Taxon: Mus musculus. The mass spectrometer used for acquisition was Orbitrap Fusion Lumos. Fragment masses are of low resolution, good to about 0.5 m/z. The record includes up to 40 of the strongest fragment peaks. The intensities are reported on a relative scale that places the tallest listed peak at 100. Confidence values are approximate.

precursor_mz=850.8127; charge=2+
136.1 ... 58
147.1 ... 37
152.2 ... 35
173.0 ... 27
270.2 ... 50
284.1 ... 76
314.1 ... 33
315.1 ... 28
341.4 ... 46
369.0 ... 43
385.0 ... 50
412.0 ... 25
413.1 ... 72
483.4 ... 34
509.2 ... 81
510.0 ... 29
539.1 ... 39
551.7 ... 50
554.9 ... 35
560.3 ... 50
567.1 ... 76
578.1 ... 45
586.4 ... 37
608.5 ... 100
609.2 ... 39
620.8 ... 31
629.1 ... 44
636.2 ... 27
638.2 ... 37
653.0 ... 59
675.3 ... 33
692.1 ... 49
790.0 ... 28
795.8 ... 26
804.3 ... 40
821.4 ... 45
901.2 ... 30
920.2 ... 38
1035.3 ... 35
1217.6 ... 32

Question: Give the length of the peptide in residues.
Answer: 14 amino acid residues.

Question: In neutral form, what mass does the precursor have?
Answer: A neutral mass of 1699.611 Da follows from (m/z − 1.00728) × 2.

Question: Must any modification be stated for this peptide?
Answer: Yes, specifically phosphorylation on T5 and phosphorylation on S10.

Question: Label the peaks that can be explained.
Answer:
- y1, 147.1
- a2, 173.0
- y2, 284.1
- b4-H2O, 369.0
- y3, 412.0
- y4, 509.2
- y5-H3PO4, 578.1
- y6, 790.0
- y7-H3PO4, 821.4
- y7-H2O, 901.2
- y9-H3PO4, 1035.3

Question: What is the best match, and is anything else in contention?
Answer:
#1 EAADT[+79.9663]DVENS[+79.9663]PQHK (0.99)

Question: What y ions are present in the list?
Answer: y1, y2, y3, y4 and y6.

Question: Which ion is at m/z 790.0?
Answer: m/z 790.0 is identified as y6, representing the last 6 residues (NSPQHK), charge 1+.

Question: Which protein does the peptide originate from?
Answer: PIN2/TERF1-interacting telomerase inhibitor 1 (Pinx1, Q9CZX5), residues 224 to 237.